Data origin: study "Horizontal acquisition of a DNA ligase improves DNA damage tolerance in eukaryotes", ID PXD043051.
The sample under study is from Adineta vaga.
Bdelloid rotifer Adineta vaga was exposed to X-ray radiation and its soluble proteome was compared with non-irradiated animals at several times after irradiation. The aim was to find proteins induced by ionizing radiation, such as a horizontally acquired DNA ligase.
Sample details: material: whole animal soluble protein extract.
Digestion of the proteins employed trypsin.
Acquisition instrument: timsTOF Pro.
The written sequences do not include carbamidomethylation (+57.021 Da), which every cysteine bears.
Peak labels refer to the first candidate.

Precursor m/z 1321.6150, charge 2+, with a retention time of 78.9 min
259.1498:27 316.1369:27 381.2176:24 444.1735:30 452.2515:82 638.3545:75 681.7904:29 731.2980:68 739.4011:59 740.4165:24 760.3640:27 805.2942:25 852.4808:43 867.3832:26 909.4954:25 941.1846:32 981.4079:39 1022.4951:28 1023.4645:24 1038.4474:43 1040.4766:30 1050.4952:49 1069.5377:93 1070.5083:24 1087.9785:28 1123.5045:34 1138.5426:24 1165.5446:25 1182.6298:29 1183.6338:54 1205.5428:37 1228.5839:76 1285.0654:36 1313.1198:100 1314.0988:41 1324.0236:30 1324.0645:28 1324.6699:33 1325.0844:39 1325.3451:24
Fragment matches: 381.2176 -> y3 +FSK; 452.2515 -> y4 +A; 638.3545 -> y6 +SV; 739.4011 -> y7 +T; 852.4808 -> y8 +I; 909.4954 -> y9 +G; 1069.5377 -> y10 +C; 1182.6298 -> y11 +I; 1050.4952 -> y19^2; 1228.5839 -> y22^2 +QEV; 444.1735 -> b4; 731.2980 -> b7 +VGM; 981.4079 -> b9 +YS; 867.3832 -> b15^2; 1313.1198 -> p-NH3^2
Potential peptides: {"ADQEVGMYSHDNIICGITSVAFSK": 0.99}
Modified residues: only the fixed ones
Elemental formula: C113H176N30O39S2
Share of listed intensity explained: 51%
Backbone bonds with an ion: 13 of 23
Observed mass: 2641.215 Da